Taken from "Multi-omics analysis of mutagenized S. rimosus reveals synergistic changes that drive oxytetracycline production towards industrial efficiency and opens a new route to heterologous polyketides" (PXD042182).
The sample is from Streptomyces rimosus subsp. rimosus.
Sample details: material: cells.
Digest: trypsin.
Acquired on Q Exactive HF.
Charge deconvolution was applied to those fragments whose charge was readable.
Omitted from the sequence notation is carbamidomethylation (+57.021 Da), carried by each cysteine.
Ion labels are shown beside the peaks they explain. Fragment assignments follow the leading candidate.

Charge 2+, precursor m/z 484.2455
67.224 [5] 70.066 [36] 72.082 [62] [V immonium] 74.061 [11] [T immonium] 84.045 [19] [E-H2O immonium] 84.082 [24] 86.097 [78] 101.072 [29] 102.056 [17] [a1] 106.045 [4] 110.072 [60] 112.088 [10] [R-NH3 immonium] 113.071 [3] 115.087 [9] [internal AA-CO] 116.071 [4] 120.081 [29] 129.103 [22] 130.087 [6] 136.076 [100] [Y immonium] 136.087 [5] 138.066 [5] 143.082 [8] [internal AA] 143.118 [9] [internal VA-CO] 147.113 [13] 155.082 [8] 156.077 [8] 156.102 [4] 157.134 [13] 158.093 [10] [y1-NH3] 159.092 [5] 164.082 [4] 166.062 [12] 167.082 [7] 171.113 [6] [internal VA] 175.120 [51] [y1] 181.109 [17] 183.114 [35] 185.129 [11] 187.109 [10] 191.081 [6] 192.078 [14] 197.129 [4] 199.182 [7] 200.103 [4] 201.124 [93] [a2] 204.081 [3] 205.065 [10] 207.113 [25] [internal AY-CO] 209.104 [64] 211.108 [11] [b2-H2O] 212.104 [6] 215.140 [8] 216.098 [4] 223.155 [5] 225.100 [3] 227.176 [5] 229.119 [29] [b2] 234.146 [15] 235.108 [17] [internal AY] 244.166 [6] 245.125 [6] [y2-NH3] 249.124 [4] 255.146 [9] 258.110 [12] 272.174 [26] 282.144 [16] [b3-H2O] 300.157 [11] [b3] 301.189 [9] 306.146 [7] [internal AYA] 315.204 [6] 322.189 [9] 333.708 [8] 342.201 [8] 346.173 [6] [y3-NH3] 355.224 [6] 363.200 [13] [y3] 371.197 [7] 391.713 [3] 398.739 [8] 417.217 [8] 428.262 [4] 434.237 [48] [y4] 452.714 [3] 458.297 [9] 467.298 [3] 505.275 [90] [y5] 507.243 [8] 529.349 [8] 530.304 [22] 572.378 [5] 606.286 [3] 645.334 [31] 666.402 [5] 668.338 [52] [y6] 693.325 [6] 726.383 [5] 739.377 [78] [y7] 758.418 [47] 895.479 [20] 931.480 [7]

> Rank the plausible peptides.
  EVAYAATSR, probability 99%

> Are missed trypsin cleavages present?
Zero missed sites.